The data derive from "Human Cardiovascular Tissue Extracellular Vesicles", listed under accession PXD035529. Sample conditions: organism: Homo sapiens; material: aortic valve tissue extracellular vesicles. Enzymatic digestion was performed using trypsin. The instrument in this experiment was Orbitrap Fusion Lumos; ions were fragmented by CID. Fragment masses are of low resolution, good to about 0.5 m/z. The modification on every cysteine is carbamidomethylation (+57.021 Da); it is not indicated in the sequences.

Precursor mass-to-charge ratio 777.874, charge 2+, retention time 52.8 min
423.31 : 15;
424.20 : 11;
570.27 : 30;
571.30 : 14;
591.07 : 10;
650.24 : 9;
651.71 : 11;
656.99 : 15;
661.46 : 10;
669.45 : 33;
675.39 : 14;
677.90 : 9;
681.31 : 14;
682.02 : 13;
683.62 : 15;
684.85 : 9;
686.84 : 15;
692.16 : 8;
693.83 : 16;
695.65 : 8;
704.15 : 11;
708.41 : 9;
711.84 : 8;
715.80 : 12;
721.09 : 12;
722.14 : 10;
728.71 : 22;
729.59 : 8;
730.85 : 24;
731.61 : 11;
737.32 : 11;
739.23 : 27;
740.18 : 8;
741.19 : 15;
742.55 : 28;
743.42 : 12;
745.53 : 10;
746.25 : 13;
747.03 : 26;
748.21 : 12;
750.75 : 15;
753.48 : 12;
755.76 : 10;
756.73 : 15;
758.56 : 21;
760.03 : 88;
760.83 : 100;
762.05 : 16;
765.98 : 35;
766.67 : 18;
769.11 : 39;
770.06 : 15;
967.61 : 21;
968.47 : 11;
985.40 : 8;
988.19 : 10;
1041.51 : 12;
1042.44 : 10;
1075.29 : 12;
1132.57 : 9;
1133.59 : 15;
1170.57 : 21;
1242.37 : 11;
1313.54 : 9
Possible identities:
  ELAAEDEQVFLM(diox)K (fairly high)
Modifications: dioxidation on M12
Matched intensity: 18%
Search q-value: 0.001
Source protein: Cytoplasmic dynein 1 light intermediate chain 2 (DYNC1LI2, O43237)
Residues: 353-365
Measured neutral mass: 1553.733 Da
Residues whose order the peaks leave open: E1-L2, D6-Q8, L11-K13
Interpreted peaks: 423.31 y3, 570.27 y4, 571.30 y4+i, 656.99 y11^2, 669.45 y5, 769.11 parent-H2O^2, 1041.51 y8, 1042.44 y8+i, 1132.57 b10, 1170.57 y9